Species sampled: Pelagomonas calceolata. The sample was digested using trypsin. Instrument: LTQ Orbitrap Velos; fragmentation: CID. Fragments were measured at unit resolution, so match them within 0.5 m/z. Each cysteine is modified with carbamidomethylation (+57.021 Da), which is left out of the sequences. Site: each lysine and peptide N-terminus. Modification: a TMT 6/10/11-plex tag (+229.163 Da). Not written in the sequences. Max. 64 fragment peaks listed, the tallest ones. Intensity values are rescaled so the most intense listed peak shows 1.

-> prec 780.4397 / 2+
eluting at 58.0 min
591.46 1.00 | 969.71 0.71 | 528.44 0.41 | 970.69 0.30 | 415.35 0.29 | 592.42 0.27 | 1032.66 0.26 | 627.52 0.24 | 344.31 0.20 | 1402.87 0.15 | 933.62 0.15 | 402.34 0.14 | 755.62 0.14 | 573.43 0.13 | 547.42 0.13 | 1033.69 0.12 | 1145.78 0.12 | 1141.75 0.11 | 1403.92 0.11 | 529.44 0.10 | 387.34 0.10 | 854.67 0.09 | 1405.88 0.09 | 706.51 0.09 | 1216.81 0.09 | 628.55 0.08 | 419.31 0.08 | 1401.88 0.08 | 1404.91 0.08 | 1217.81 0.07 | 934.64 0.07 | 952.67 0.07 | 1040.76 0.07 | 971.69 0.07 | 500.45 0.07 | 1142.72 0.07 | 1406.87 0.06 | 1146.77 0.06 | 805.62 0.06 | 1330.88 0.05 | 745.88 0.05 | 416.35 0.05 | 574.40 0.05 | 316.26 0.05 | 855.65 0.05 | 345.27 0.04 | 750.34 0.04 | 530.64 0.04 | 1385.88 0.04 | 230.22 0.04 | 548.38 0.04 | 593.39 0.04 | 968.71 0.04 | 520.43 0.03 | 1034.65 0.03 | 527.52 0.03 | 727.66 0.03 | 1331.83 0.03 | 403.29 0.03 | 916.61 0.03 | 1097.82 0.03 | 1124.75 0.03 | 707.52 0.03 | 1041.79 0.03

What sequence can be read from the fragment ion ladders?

Converting the precursor at m/z 780.4397 (2+) to neutral mass gives 1558.865 Da.

In the y series, reading runs from the C-terminus and begins at water plus a proton (19.018):
y? 419.31: +400.29 = unidentified residues
y? 520.43: +101.12 = T
y? 591.46: +71.03 = A
y? 706.51: +115.05 = D
y? 805.62: +99.11 = V
y? 933.62: +128.00 = Q
y? 1032.66: +99.04 = V
y? 1145.78: +113.12 = L/I
y? 1216.81: +71.03 = A
The whole peptide (MH+) lies 343.06 above the last y ion, matching N with the terminal +229.16

Take a proton (1.007) as the start and read the b series from the N-terminus:
b1 344.31: +343.30 = N with the terminal +229.16
b2 415.35: +71.04 = A
b3 528.44: +113.09 = L/I
b4 627.52: +99.08 = V
b5 755.62: +128.10 = Q
b6 854.67: +99.05 = V
b7 969.71: +115.04 = D
b8 1040.76: +71.05 = A
b9 1141.75: +100.99 = T
b11 1385.88: +244.13 = tentatively D + E, or F + P, or L/I + M, or M(+15.99) + P, order unknown
Delta (MH+ - H2O - last b): 155.98 = R

That gives NALVQVDAT<gap 244.13>R; these steps do not settle the rest. Any L could be I.

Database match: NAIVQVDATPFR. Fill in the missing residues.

244.13 Da is PF, whose residues add up to 244.121.
Its calculated mass is 1558.867 Da, and the precursor gives 1558.865.

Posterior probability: 99%
Assignments: 419.31 y3 +PFR, 520.43 y4 +T, 591.46 y5 +A, 706.51 y6 +D, 805.62 y7 +V, 933.62 y8 +Q, 1032.66 y9 +V, 1145.78 y10 +I, 1216.81 y11 +A, 344.31 b1 +N, 415.35 b2 +A, 528.44 b3 +I, 627.52 b4 +V, 755.62 b5 +Q, 854.67 b6 +V, 969.71 b7 +D, 1040.76 b8 +A, 1141.75 b9 +T, 1385.88 b11 +PF, 402.34 y3-NH3, 916.61 y8-NH3, 952.67 b7-NH3, 1124.75 b9-NH3, 316.26 a1, 387.34 a2, 500.45 a3, 727.66 a5, 573.43 y5-H2O or y10^2, 416.35 b2 iso1, 529.44 b3 iso1, 592.42 y5 iso1, 628.55 b4 iso1, 707.52 y6 iso1, 855.65 b6 iso1, 934.64 y8 iso1, 970.69 b7 iso1, 1033.69 y9 iso1, 1041.79 b8 iso1, 1142.72 b9 iso1, 1146.77 y10 iso1, 1217.81 y11 iso1